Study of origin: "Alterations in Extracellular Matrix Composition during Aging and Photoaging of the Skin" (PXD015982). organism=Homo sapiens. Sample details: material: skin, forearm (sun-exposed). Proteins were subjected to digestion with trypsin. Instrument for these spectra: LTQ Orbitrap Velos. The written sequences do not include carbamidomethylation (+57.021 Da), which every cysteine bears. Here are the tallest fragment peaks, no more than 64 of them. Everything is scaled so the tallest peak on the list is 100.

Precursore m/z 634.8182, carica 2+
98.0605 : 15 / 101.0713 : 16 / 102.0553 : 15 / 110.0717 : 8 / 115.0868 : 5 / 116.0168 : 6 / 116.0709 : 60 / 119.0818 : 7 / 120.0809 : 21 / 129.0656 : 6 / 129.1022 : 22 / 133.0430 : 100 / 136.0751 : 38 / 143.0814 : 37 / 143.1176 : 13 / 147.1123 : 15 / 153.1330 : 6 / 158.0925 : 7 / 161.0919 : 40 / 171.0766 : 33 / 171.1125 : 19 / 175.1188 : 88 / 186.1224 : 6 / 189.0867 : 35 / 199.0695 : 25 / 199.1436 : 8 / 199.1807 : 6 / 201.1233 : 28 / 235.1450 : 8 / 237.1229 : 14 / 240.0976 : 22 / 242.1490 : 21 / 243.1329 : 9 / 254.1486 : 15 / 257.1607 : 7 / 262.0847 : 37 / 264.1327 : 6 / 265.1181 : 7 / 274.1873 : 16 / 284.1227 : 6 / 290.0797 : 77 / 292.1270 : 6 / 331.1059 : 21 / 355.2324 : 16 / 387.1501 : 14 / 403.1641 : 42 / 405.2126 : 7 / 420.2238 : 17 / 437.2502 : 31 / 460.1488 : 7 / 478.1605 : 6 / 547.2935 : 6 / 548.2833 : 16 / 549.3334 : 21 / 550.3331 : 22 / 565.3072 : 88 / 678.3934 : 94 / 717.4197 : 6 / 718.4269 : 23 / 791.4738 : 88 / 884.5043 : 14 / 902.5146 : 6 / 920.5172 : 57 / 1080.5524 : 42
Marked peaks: 175.1188 y1 +R | 274.1873 y2 +V | 437.2502 y3 +Y | 565.3072 y4 +Q | 678.3934 y5 +I | 791.4738 y6 +L | 920.5172 y7 +E | 1080.5524 y8 +C | 189.0867 b2 +ST | 478.1605 b4 +CE | 158.0925 y1-17 | 257.1607 y2-17 | 420.2238 y3-17 | 548.2833 y4-17 | 902.5146 y7-18 | 171.0766 b2-18 | 331.1059 b3-18 | 460.1488 b4-18 | 161.0919 a2 | 242.1490 internal IQ | 243.1329 internal EL | 262.0847 internal TC | 264.1327 internal QY-28 | 290.0797 internal CE | 292.1270 internal QY | 355.2324 internal LIQ | 403.1641 internal CEL | 405.2126 internal IQY | 101.0713 imm. Q | 102.0553 imm. E | 133.0430 imm. C(cam) | 136.0751 imm. Y
Interpretation: STCELIQYVR
Reliability: 99%
PTMs: only the fixed ones | Elemental formula: C54H89N15O18S | Theoretical neutral mass: 1267.6231 Da | Explained intensity: 69% | Bonds covered: 8 of 9 | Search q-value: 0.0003 | Species: Homo sapiens | Observed mass: 1267.622 Da | Peptide ends: one end was not made by the enzyme